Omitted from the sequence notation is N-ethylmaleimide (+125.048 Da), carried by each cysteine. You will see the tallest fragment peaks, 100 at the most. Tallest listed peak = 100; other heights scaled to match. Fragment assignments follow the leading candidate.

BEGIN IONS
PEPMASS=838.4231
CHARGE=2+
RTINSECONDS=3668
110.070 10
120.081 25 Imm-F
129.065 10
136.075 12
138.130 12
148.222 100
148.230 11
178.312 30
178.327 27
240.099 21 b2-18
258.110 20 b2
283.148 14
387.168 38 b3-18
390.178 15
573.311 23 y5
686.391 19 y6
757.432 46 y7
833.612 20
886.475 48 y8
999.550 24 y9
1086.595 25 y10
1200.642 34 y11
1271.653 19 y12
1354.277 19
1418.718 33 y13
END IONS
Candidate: EQFANSLEALNQGVR
P(correct): 99%
Modifications: none
Elemental formula: C71H114N22O25
Monoisotopic mass: 1674.8325 Da
Stretches of unproven order: E1-Q2, N11-R15

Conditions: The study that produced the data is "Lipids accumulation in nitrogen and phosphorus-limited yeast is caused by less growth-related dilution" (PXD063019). The study's record names Yarrowia lipolytica and Rhodotorula toruloides. Sample conditions: strain: IFO0880; material: cells; method: label-free data-dependent acquisition, Orbitrap Fusion Lumos. The enzyme used for digestion was trypsin. The method of fragmentation was HCD.